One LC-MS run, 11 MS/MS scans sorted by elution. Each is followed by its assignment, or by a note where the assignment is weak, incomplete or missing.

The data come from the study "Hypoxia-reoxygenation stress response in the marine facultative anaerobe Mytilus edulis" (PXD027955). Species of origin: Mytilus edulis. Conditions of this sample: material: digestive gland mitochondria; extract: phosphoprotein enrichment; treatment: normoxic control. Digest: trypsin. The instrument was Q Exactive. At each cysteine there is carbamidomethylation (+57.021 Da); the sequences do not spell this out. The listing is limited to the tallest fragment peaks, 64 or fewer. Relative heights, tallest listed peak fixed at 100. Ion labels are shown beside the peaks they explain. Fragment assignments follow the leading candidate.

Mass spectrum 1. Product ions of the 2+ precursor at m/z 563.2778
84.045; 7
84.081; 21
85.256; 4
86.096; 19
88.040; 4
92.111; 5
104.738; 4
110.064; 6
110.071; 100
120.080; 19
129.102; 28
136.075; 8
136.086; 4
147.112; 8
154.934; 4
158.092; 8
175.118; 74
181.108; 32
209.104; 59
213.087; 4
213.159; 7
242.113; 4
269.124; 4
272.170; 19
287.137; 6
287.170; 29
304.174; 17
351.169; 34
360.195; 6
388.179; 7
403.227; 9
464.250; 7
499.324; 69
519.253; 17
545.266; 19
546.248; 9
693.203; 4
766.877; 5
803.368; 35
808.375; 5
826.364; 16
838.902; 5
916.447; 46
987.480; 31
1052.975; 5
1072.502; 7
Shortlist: no peptide assigned

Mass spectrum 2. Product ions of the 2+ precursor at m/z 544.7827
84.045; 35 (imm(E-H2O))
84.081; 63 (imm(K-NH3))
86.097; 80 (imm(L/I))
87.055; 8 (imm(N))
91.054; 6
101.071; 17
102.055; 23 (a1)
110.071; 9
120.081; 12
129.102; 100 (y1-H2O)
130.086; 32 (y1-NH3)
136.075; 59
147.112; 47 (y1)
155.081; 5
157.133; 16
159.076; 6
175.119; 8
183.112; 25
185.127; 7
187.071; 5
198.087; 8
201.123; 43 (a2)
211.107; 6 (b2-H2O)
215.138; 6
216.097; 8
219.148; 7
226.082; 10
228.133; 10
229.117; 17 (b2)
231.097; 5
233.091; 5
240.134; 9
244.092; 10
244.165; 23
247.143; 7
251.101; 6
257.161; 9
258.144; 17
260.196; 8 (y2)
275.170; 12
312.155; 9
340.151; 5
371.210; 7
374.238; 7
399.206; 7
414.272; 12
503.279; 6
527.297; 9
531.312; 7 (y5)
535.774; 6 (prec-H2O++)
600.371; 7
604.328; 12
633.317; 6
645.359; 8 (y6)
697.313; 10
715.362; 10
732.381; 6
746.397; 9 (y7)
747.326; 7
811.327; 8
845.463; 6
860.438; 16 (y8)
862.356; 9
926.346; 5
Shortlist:
* EVNTNAEALK 0.95
Modified residues: none | Elemental formula: C45H77N13O18 | Mass error: -0.1 ppm | Explained intensity: 52% | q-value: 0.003 | Organism: Mytilus edulis | Order not shown by the fragments: E1-V2, A6-A8
Probable co-eluting peptide: QDIQTEVQK, 2+, precursor 544.78. Ions: 244.092 b2, 275.170 y2, 374.238 y3, 503.279 y4, 604.328 y5, 732.381 y6

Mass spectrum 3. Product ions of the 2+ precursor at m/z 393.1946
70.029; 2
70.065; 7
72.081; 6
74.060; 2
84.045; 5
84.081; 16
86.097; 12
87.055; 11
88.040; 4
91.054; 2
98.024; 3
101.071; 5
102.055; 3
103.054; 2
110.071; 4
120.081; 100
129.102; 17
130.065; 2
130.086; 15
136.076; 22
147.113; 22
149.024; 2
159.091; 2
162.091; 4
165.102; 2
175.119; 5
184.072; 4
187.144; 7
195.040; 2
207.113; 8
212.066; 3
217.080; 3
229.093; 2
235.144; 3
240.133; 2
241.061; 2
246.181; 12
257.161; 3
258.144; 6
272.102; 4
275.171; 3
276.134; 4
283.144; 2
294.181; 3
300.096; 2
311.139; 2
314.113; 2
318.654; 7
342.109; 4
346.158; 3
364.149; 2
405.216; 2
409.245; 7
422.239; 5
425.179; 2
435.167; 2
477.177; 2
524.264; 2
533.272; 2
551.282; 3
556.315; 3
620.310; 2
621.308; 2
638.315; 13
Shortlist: unidentified

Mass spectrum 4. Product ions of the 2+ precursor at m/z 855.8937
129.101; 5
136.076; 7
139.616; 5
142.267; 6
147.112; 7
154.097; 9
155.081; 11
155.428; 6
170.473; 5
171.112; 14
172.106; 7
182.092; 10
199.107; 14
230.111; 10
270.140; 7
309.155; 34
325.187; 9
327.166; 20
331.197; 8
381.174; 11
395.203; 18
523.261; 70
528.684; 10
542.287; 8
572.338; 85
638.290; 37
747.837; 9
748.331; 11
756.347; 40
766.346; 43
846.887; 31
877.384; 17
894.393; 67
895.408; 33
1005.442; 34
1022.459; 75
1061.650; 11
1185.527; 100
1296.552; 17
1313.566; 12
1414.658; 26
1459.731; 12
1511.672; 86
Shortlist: no peptide assigned

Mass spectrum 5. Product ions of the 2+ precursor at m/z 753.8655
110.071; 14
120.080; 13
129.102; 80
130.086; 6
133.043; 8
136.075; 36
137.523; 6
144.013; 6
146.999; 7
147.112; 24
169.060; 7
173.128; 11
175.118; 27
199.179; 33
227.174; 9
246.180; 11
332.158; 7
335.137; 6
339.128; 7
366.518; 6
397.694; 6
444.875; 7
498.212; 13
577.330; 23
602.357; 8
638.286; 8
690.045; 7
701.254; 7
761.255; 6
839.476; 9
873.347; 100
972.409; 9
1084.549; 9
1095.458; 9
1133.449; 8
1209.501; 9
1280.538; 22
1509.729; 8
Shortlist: not identified

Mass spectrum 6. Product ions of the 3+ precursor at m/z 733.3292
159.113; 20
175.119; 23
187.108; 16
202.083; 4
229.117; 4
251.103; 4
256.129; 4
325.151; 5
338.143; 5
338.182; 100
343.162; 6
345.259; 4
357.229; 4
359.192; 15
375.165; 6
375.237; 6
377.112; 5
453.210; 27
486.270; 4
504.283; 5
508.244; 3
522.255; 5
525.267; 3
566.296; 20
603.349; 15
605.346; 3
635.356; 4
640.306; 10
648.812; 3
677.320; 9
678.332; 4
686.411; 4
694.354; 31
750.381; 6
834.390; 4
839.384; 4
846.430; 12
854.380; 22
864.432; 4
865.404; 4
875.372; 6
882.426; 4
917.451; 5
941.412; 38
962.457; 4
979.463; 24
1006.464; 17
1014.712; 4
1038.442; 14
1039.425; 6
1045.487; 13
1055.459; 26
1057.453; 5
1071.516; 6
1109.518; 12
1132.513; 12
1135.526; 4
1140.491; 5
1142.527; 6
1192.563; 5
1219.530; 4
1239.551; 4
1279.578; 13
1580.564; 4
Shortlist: none found
Seems to contain ions of: KFVEVM(ox)NDYNSCQIDYR, 3+, precursor 733.00. Ions: 175.119 y1, 338.182 y2, 375.237 b3, 453.210 y3, 504.283 b4, 566.296 y4, 603.349 b5, 694.354 y5, 750.381 b6, 854.380 y6, 864.432 b7, 941.412 y7, 1055.459 y8

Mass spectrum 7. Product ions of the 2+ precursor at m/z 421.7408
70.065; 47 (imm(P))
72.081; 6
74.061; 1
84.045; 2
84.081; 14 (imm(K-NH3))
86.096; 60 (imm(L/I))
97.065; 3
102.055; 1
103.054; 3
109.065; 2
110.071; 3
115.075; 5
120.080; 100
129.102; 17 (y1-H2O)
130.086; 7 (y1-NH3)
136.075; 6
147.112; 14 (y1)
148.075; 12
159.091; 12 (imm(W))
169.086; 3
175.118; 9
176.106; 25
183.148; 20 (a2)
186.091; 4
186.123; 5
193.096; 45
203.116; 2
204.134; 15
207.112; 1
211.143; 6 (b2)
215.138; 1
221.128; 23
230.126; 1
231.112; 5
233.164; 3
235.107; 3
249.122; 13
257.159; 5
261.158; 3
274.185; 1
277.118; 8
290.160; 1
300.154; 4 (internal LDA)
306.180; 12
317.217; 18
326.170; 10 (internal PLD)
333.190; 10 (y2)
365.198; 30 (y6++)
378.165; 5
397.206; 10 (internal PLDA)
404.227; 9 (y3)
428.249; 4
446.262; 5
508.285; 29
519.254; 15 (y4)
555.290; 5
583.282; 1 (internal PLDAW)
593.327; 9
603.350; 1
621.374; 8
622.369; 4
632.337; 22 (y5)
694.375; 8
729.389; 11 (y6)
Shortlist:
* LPLDAWK 0.95
Modified residues: none | Elemental formula: C41H63N9O10 | Mass error: -3.3 ppm | Explained intensity: 43% | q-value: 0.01 | Organism: Mytilus edulis | Order not shown by the fragments: none

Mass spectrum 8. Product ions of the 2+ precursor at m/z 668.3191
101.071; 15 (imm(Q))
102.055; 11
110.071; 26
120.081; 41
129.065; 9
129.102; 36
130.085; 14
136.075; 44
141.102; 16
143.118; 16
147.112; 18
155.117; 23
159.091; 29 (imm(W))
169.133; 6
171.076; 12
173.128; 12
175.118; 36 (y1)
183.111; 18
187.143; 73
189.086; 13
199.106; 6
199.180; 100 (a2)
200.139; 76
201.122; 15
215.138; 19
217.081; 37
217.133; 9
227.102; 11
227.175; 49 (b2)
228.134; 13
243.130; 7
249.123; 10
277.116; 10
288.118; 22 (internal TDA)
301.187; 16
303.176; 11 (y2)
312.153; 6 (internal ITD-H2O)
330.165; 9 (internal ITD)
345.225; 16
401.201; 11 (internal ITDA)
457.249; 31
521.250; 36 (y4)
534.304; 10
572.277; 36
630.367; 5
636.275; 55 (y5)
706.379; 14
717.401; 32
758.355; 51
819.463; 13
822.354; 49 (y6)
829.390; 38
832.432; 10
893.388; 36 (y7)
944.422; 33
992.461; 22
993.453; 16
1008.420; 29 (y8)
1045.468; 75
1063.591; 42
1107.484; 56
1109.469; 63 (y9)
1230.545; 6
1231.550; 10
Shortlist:
* LITDAWDSMQR 0.70
* LLTDAWDAM(ox)QR 0.20
Probable co-eluting peptide: NIDCDSWVGIR, 2+, precursor 667.82. Ions: 228.134 b2, 345.225 y3, 630.367 y5, 717.401 y6, 832.432 y7, 992.461 y8, 1107.484 y9

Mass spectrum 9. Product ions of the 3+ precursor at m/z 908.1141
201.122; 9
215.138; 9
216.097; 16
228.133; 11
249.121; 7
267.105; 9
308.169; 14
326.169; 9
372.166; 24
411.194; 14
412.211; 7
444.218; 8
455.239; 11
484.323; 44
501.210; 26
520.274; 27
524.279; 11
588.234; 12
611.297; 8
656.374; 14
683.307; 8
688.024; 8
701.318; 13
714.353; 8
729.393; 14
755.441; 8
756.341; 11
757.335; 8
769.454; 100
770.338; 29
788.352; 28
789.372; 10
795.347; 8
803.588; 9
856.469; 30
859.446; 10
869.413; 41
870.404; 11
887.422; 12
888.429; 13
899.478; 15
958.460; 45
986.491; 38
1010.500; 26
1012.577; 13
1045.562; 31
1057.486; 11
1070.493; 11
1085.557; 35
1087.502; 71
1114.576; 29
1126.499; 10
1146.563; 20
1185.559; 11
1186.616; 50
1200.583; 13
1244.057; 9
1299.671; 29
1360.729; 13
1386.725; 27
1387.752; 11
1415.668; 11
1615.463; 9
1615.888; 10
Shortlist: unidentified

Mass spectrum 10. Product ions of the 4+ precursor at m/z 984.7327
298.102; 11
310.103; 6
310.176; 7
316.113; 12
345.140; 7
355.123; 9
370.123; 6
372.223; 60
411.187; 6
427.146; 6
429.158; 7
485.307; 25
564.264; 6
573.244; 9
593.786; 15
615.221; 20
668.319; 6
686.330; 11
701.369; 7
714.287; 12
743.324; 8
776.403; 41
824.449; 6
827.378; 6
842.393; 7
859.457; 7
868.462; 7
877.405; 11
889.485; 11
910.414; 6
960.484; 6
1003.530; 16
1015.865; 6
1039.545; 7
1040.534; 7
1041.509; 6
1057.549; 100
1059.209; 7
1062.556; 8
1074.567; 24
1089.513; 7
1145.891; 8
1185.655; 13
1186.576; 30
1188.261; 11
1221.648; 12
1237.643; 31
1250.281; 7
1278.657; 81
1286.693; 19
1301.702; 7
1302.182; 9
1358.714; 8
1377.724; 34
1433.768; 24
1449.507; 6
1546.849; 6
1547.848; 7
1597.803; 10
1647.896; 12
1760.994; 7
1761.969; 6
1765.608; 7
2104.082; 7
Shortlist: no reliable match
Seems to contain ions of: ELEGYVGFANLPNQVYR, 2+, precursor 985.00. Ions: 776.403 y6, 889.485 y7, 1003.530 y8, 1074.567 y9, 1278.657 y11, 1377.724 y12, 1597.803 y14

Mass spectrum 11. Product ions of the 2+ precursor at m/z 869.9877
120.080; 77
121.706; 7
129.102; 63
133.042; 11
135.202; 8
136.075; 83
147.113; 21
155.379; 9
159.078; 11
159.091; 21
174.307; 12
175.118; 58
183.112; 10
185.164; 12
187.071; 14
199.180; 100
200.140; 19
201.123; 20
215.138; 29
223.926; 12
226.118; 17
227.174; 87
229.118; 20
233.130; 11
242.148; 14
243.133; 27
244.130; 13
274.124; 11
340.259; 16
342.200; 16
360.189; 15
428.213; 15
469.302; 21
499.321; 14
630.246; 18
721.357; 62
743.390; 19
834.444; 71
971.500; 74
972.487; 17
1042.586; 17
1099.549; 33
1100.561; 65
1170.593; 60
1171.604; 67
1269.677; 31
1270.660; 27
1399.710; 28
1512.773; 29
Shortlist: not identified